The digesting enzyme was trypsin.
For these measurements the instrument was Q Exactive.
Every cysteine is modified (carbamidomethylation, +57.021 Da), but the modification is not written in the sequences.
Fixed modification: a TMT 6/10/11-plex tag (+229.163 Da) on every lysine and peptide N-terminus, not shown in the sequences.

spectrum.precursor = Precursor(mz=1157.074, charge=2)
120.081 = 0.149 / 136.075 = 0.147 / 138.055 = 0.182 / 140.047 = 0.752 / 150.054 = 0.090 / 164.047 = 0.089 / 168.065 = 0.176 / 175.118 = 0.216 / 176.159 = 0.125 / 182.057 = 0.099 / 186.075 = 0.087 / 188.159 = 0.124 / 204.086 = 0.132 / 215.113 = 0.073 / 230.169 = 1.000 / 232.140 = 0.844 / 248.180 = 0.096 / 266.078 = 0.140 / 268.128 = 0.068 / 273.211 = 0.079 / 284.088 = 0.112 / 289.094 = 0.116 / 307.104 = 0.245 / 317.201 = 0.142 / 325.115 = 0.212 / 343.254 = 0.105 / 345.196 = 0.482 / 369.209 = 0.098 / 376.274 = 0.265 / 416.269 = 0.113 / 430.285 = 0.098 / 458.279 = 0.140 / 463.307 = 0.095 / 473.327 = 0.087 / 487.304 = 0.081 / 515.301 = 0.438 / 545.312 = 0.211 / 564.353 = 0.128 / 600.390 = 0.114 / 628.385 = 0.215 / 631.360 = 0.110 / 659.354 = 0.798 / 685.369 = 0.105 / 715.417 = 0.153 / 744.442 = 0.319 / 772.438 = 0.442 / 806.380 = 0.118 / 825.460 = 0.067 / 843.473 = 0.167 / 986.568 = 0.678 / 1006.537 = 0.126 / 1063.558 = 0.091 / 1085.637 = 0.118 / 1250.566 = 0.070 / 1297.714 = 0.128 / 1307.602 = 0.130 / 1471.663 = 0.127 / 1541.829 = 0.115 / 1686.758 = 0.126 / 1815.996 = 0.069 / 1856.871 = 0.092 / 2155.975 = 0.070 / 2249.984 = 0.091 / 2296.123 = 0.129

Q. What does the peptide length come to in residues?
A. 19 amino acid residues.

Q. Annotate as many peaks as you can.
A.
m/z 175.118: y1+ +R
m/z 232.140: y2+ +G
m/z 806.380: y7+
m/z 1307.602: y12+
m/z 345.196: b1+ +D
m/z 458.279: b2+ +L
m/z 515.301: b3+ +G
m/z 628.385: b4+ +L
m/z 715.417: b5+ +S
m/z 843.473: b6+ +Q
m/z 1006.537: b7+ +Y
m/z 1063.558: b8+ +G
m/z 215.113: y2-NH3+
m/z 825.460: b6-H2O+
m/z 317.201: a1+
m/z 430.285: a2+
m/z 487.304: a3+
m/z 600.390: a4+
m/z 120.081: imm F
m/z 136.075: imm Y
m/z 230.169: tag ion

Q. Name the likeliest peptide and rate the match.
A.
#1 DLGLSQYGPAFESQMIDGR 0.99

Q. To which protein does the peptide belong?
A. SAM domain-containing protein (NEMVEDRAFT_v1g229193, A7S1P9), residues 92 to 110.

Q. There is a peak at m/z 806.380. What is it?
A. The peak at m/z 806.380 is y7+: the last 7 residues (SQMIDGR), charge 1+.

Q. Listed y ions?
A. y1, y2, y7 and y12.

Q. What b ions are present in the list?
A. b1, b2, b3, b4, b5, b6, b7 and b8.